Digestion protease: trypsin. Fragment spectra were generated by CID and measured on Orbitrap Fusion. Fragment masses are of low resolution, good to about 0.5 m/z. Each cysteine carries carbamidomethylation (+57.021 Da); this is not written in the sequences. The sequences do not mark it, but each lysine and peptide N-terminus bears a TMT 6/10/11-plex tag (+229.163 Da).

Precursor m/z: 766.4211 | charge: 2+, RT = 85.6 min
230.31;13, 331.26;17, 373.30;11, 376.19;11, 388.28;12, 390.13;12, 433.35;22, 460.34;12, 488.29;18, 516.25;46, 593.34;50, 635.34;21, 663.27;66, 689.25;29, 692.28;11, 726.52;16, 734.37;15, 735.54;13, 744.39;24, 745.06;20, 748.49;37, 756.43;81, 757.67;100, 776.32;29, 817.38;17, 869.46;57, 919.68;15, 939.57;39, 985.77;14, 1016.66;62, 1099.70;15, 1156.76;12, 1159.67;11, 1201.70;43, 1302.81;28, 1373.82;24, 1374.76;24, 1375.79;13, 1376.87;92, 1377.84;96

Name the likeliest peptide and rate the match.
TGQFIYCGK
Probability correct: 0.99

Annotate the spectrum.
b1 (331.26), y1 (376.19), b2 (388.28), y2 (433.35), a3 (488.29), b3 (516.25), y3 (593.34), b4 (663.27), y4 (756.43), prec-H2O^2 (757.67), y5 (869.46), b6 (939.57), y6 (1016.66), b7 (1099.70), y8 (1201.70)

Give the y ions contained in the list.
y1, y2, y3, y4, y5, y6 and y8.

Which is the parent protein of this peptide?
60S ribosomal protein L8-3 (PAPYR_2809, A0ABQ8UP62), residues 577 to 585.

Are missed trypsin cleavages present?
No, none.

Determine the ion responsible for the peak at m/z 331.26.
What appears at m/z 331.26 is b1, namely the first residue (T), charge 1+.